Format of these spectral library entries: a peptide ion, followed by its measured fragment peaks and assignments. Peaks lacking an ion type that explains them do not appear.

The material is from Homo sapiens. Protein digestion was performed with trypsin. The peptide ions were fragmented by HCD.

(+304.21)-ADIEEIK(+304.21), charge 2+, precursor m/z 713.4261
(451.318;100) y1
(491.277;88) b2
(862.445;72) b5
(733.402;47) b4
(305.213;39) intact tag
(975.529;34) b6
(935.570;33) y5
(564.402;31) y2
(822.487;27) y4
(604.360;26) b3
(376.250;26) b1
(693.444;23) y3
(1050.596;23) y6
(834.449;11) a5
(704.419;10) precursor-18^2
(348.255;9) a1
(201.123;9) int DI-28
(705.409;8) a4
(576.366;7) a3
(947.531;6) a6
(229.118;6) int DI
ID confidence: 0.99

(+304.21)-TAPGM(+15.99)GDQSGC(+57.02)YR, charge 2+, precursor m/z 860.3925
(828.389;100) precursor-64^2
(770.322;29) y6
(1179.478;17) y11-64
(477.297;14) b2
(406.261;13) b1
(175.118;13) y1
(305.213;7) intact tag
(321.155;6) y2-17
(886.456;5) b7-64
(942.369;5) y8
(851.384;5) precursor-18^2
(1250.519;5) y12-64
(1243.482;4) y11
(1082.427;4) y10-64
(555.232;4) y4
(378.266;3) a1
(950.454;3) b7
(158.092;3) y1-17
(136.075;3) Y immonium
(625.236;3) y5-17
ID confidence: 0.99

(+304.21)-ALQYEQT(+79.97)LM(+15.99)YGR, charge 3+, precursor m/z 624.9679
(136.075;100) Y immonium
(617.392;78) b3
(376.250;63) b1
(489.334;61) b2
(478.239;21) y4-64
(542.237;19) y4
(395.203;18) y3
(780.455;17) b4
(738.357;15) y6-98
(591.323;14) y5-64
(909.497;13) b5
(175.118;12) y1
(348.255;12) a1
(305.213;11) intact tag
(232.140;11) y2
(589.397;9) a3
(866.416;9) y7-98
(655.321;7) y5
(461.339;7) a2
(158.092;7) y1-17
(215.114;5) y2-17
(293.112;5) int YE
(378.176;5) y3-17
(752.460;5) a4
(265.118;4) int YE-28
(995.457;4) y8-98
(763.429;3) b4-17
ID confidence: 0.99

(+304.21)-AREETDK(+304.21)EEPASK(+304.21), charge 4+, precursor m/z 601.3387
(706.439;100) y4
(503.759;56) b6^2
(538.350;53) y2
(566.303;51) b9^3
(1006.510;39) b6
(451.318;30) y1
(609.387;27) y3
(848.951;27) b9^2
(305.214;25) intact tag
(523.290;17) b8^3
(698.917;14) y7^2
(353.724;13) y4^2
(644.367;12) b3-17
(596.836;11) precursor-18^4
(376.251;10) b1
(773.405;9) b4-17
(835.481;9) y5
ID confidence: 0.99

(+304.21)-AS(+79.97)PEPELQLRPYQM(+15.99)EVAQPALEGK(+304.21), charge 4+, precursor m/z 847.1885
(508.339;100) y2
(637.382;77) y3
(918.554;74) y6
(769.343;60) b4
(445.271;50) b2-98
(169.097;49) int PA
(750.465;43) y4
(451.318;33) y1
(141.102;32) int PA-28
(459.781;27) y6^2
(671.366;26) b4-98
(1085.510;25) b15^2
(753.385;24) b10^2
(227.102;22) int PE
(1171.066;20) b17^2 iso1
(1186.107;20) b18-98^2 iso1
(821.502;16) y5
(305.213;15) intact tag
(1234.591;15) b18^2
(947.471;15) b13^2
(282.180;14) int PAL
(1170.565;12) b17^2
(376.250;12) b1
(1036.522;12) b15-98^2
(1185.605;12) b18-98^2
(199.107;11) int PE-28
(1121.574;11) b17-98^2
(619.372;11) y3-18
(411.222;10) int PALE
(1135.045;9) b16^2
(704.398;8) b10-98^2
(226.118;8) int QP
(995.439;8) b6
(514.805;7) y7-18^2
(200.102;7) int AQ
(741.348;7) a4
(543.248;6) b2
(243.133;6) int EL
(468.244;6) int PELQ
(297.155;6) int AQP
(665.257;6) int PYQM(+15.99)E
(340.186;6) int PEL
(737.427;5) int PELQLR
(897.461;5) b6-98
ID confidence: 0.99